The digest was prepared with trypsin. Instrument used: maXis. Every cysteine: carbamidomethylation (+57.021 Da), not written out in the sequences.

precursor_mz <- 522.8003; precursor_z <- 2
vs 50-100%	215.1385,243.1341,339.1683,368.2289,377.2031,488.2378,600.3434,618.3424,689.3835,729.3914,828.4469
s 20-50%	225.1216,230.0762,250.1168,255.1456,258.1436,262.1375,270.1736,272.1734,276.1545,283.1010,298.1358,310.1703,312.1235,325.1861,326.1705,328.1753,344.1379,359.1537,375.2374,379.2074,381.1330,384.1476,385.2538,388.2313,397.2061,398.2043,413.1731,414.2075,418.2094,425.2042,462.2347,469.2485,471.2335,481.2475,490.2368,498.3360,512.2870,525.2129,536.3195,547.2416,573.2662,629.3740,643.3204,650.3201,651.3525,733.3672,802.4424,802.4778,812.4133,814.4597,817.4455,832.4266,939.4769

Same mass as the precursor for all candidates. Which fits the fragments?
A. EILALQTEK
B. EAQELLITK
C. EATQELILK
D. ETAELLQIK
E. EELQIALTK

Option A. Matched b and y fragment ions: 6 for A, 0 for B, 0 for C, 0 for D and 0 for E.

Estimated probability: 98%
Fragment matches: 215.1385 [a2] | 225.1216 [b2-H2O] | 243.1341 [b2] | 258.1436 [y2-H2O] | 276.1545 [y2] | 359.1537 [QTE internal] | 377.2031 [y3] | 488.2378 [y4-NH3] | 600.3434 [y5-H2O] | 618.3424 [y5] | 689.3835 [y6] | 802.4778 [y7]